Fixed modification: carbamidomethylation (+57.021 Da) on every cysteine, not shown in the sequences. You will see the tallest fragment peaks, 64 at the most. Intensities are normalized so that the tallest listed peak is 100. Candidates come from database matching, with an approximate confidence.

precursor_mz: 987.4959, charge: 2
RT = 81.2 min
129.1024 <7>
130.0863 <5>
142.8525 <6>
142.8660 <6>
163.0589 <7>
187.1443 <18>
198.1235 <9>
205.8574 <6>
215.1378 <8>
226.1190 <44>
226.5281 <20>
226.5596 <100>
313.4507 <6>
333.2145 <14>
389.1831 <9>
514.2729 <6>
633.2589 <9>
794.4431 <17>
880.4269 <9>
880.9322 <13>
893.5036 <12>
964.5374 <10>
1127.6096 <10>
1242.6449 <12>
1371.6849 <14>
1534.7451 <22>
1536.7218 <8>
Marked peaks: 333.21 is y3 +SVK, 794.44 is y7, 893.50 is y8 +V, 964.54 is y9 +A, 1127.61 is y10 +Y, 1242.64 is y11 +D, 1371.68 is y12 +E, 1534.75 is y13 +Y, 880.43 is y15++ +PQ, 215.14 is b2 +TI, 129.10 is y1-H2O, 130.09 is y1-NH3, 187.14 is a2, 389.18 is internal PQY, 880.93 is y15++ 13C
Putative IDs:
1. TIPQYEDYAVSQFVSVK | confident, 99%
Chemical formula: C91H136N20O29
Mass error: -0.5 ppm
Explained intensity: 44%
Backbone bonds with an ion: 9 of 16
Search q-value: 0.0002
Source protein: Rhamnogalacturonase A/B/Epimerase-like pectate lyase domain-containing protein (FOMPIDRAFT_68535, S8G7F5)
Residues: 363-379
Order taken from the database: T1-I2, P3-Q4, S11-V14, S15-K17

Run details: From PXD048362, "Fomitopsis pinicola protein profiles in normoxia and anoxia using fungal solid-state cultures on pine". The sample under study is from Fomitopsis pinicola. Protease for the digest: trypsin. Data were collected on Orbitrap Exploris 480.